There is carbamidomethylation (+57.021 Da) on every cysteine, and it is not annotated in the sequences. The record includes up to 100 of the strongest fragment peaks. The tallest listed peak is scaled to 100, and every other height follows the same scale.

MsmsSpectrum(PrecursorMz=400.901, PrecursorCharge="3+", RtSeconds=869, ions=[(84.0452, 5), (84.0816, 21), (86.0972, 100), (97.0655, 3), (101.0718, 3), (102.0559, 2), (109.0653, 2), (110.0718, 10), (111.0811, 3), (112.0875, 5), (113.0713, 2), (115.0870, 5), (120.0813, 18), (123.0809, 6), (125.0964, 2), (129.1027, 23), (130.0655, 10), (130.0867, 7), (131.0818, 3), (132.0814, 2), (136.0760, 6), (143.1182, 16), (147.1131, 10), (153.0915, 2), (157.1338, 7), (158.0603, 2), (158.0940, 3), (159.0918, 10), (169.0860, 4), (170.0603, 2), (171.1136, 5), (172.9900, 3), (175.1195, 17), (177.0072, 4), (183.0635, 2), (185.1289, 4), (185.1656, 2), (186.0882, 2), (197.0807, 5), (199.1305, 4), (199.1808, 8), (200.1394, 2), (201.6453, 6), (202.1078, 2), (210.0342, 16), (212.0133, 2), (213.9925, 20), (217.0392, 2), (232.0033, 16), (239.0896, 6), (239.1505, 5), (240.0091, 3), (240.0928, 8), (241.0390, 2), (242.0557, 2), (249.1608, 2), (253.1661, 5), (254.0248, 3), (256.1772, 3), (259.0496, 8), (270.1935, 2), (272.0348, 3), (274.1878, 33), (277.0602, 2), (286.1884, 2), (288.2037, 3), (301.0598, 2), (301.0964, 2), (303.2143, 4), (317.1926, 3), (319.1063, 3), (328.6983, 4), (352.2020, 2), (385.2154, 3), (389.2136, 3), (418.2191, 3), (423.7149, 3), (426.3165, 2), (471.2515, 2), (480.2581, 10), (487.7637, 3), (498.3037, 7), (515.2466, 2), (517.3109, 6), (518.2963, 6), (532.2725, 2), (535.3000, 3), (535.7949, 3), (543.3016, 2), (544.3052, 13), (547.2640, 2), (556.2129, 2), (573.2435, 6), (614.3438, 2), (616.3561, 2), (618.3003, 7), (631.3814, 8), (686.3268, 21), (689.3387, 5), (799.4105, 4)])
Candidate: LLRDWDVRK
Confidence: confident
Competing matches: none
Modifications: none | Matched intensity: 37% | Backbone bonds with an ion: 7 of 8 | Organism: Nitrospira moscoviensis | Precursor neutral mass: 1199.681 Da
Identified fragments:
| m/z | ion |
|---|---|
| 147.1131 | y1 |
| 303.2143 | y2 |
| 201.6453 | y3^2 |
| 517.3109 | y4 |
| 352.2020 | y5^2 |
| 487.7637 | y7^2 |
| 544.3052 | y8^2 |
| 498.3037 | b4 |
| 799.4105 | b6 |
| 129.1027 | y1-H2O |
| 130.0867 | y1-NH3 |
| 286.1884 | y2-NH3 |
| 535.3000 | y8-H2O^2 |
| 535.7949 | y8-NH3^2 |
| 199.1808 | a2 |
| 573.2435 | internal RDWD |
| 84.0816 | immonium K-NH3 |
| 86.0972 | immonium L/I |
| 112.0875 | immonium R-NH3 |
| 159.0918 | immonium W |

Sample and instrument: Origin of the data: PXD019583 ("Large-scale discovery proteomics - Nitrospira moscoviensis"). The sample comes from Nitrospira moscoviensis. Sample details: strain: M-1; genome: NZ_CP011801.1; material: cells; medium: NOB mineral salts medium with nitrite; setting: membrane bioreactor, steady state; extract: membrane protein fraction (DDM solubilised). Digestion was done with trypsin. Acquisition instrument: Q Exactive.